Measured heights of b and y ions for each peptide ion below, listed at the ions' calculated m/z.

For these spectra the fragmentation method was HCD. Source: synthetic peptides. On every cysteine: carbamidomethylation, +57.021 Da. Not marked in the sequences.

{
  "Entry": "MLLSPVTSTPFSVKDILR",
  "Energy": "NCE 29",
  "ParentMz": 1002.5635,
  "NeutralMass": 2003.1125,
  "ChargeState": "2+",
  "ions": [[175.119, 434, "y1"], [245.132, 962, "b2"], [358.216, 432, "b3"], [401.287, 269, "y3"], [445.248, 292, "b4"], [780.443, 851, "y14^2"], [823.959, 364, "y15^2"], [830.509, 260, "y7"], [1074.631, 999, "y9"], [1175.678, 273, "y10"], [1262.710, 292, "y11"], [1363.758, 290, "y12"], [1559.879, 527, "y14"]]
}

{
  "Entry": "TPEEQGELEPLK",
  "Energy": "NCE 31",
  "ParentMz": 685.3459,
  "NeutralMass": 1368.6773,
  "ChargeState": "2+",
  "ions": [[147.113, 398, "y1"], [199.108, 328, "b2"], [260.197, 58, "y2"], [328.150, 184, "b3"], [357.250, 743, "y3"], [457.193, 180, "b4"], [486.292, 89, "y4"], [585.251, 85, "b5"], [599.376, 92, "y5"], [634.822, 999, "y11^2"], [785.440, 436, "y7"], [884.400, 85, "b8"], [913.499, 234, "y8"], [1013.442, 197, "b9"], [1042.542, 303, "y9"], [1171.584, 309, "y10"]]
}

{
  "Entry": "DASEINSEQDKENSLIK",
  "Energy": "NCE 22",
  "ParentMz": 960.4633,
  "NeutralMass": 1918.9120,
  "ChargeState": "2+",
  "ions": [[147.113, 309, "y1"], [260.197, 391, "y2"], [403.146, 364, "b4"], [516.230, 242, "b5"], [574.356, 273, "y5"], [702.852, 238, "y12^2"], [759.394, 573, "y13^2"], [774.326, 234, "b14^2"], [823.915, 289, "y14^2"], [830.868, 295, "b15^2"], [831.493, 336, "y7"], [867.431, 553, "y15^2"], [887.411, 204, "b16^2"], [902.950, 999, "y16^2"], [1089.433, 396, "b10"], [1203.622, 239, "y10"], [1290.654, 472, "y11"], [1346.571, 265, "b12"], [1404.697, 423, "y12"], [1660.730, 369, "b15"], [1773.814, 232, "b16"]]
}

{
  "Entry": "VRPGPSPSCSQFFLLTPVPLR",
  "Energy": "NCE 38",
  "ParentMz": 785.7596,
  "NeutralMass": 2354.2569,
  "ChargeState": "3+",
  "ions": [[175.119, 266, "y1"], [193.132, 10, "y3^2"], [254.156, 17, "b5^2"], [256.177, 323, "b2"], [288.203, 22, "y2"], [291.192, 39, "y5^2"], [346.198, 23, "b7^2"], [385.256, 387, "y3"], [389.714, 12, "b8^2"], [469.729, 33, "b9^2"], [484.324, 56, "y4"], [513.245, 23, "b10^2"], [577.275, 128, "b11^2"], [581.377, 999, "y5"], [594.336, 209, "b6"], [650.809, 137, "b12^2"], [682.425, 554, "y6"], [724.343, 42, "b13^2"], [780.885, 26, "b14^2"], [795.509, 598, "y7"], [908.593, 368, "y8"], [938.451, 61, "b9"], [1025.483, 68, "b10"], [1055.661, 227, "y9"], [1153.542, 181, "b11"], [1202.730, 115, "y10"], [1300.610, 88, "b12"], [1417.820, 23, "y12"], [1447.679, 36, "b13"], [1560.763, 13, "b14"]]
}

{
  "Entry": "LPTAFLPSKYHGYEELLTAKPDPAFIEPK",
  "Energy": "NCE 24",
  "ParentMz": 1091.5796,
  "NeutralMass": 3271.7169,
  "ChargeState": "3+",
  "ions": [[147.113, 51, "y1"], [211.144, 107, "b2"], [244.166, 999, "y2"], [373.208, 160, "y3"], [383.229, 118, "b4"], [530.297, 435, "b5"], [643.381, 538, "b6"], [801.451, 617, "y7"], [980.514, 207, "b17^2"], [981.017, 254, "y17^2"], [1013.530, 826, "y9"], [1031.038, 191, "b18^2"], [1066.557, 101, "b19^2"], [1130.604, 168, "b20^2"], [1141.625, 221, "y10"], [1212.662, 110, "y11"], [1236.644, 222, "b22^2"], [1313.710, 161, "y12"], [1315.679, 202, "y23^2"], [1394.223, 175, "b25^2"]]
}

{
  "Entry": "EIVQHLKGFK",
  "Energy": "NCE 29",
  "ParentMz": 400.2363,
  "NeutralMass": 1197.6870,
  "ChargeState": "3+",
  "ions": [[147.113, 288, "y1"], [240.152, 35, "y4^2"], [243.134, 39, "b2"], [294.181, 71, "y2"], [296.694, 58, "y5^2"], [351.203, 418, "y3"], [365.224, 526, "y6^2"], [429.253, 238, "y7^2"], [478.787, 999, "y8^2"], [479.298, 782, "y4"], [526.798, 51, "b9^2"], [535.329, 44, "y9^2"], [592.382, 374, "y5"], [729.441, 664, "y6"], [857.499, 49, "y7"]]
}

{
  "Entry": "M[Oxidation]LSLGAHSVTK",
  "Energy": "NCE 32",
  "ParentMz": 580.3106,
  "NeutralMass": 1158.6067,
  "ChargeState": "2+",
  "ions": [[147.113, 110, "y1"], [248.160, 193, "y2"], [261.127, 486, "b2"], [347.229, 44, "y3"], [348.159, 210, "b3"], [350.193, 39, "y7^2"], [406.735, 47, "y8^2"], [407.200, 23, "b8^2"], [434.261, 157, "y4"], [450.251, 94, "y9^2"], [506.793, 21, "y10^2"], [571.320, 233, "y5"], [589.301, 25, "b6"], [642.357, 119, "y6"], [699.378, 615, "y7"], [726.360, 33, "b7"], [812.462, 369, "y8"], [899.495, 999, "y9"], [912.461, 35, "b9"], [1012.579, 107, "y10"]]
}

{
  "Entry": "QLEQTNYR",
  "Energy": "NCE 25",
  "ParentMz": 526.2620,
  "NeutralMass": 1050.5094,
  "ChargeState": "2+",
  "ions": [[175.119, 137, "y1"], [242.150, 279, "b2"], [277.140, 6, "y4^2"], [338.182, 258, "y2"], [341.169, 119, "y5^2"], [371.193, 204, "b3"], [405.691, 113, "y6^2"], [452.225, 402, "y3"], [462.233, 34, "y7^2"], [499.251, 18, "b4"], [553.273, 907, "y4"], [600.299, 4, "b5"], [681.331, 638, "y5"], [714.342, 4, "b6"], [810.374, 999, "y6"], [877.405, 7, "b7"], [923.458, 102, "y7"]]
}

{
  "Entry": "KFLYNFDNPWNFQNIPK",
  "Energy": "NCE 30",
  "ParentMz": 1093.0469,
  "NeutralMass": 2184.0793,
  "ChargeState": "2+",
  "ions": [[147.113, 104, "y1"], [244.166, 999, "y2"], [276.171, 59, "b2"], [357.250, 89, "y3"], [389.255, 121, "b3"], [471.293, 93, "y4"], [552.318, 146, "b4"], [570.280, 15, "b9^2"], [599.351, 74, "y5"], [666.361, 55, "b5"], [720.341, 54, "b11^2"], [746.420, 112, "y6"], [793.875, 108, "b12^2"], [813.429, 100, "b6"], [857.904, 42, "b13^2"], [860.462, 118, "y7"], [914.926, 86, "b14^2"], [928.456, 187, "b7"], [971.468, 63, "b15^2"], [1042.499, 291, "b8"], [1046.542, 52, "y8"], [1139.552, 38, "b9"], [1143.595, 297, "y9"], [1257.637, 123, "y10"], [1325.631, 103, "b10"], [1372.664, 92, "y11"], [1439.674, 85, "b11"], [1519.733, 55, "y12"], [1586.743, 40, "b12"], [1633.776, 53, "y13"], [1714.801, 12, "b13"], [1796.839, 30, "y14"], [1941.928, 15, "b15"]]
}

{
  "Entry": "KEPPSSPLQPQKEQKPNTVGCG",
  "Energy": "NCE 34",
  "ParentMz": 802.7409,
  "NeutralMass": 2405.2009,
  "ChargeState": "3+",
  "ions": [[236.070, 879, "y2"], [258.145, 427, "b2"], [293.091, 554, "y3"], [355.198, 254, "b3"], [362.187, 112, "b7^2"], [392.160, 156, "y4"], [493.208, 126, "y5"], [539.282, 50, "b5"], [595.314, 227, "b11^2"], [609.301, 204, "y11^2"], [626.314, 471, "b6"], [659.362, 181, "b12^2"], [704.303, 999, "y7"], [721.856, 472, "y13^2"], [723.883, 252, "b13^2"], [832.398, 312, "y8"], [836.451, 323, "b8"], [890.954, 190, "y16^2"], [934.470, 81, "y17^2"], [957.508, 132, "b17^2"], [960.457, 125, "y9"], [964.510, 278, "b9"], [977.986, 48, "y18^2"], [1026.513, 297, "y19^2"], [1075.039, 561, "y20^2"], [1089.499, 164, "y10"], [1189.621, 93, "b11"], [1217.594, 153, "y11"], [1442.706, 151, "y13"]]
}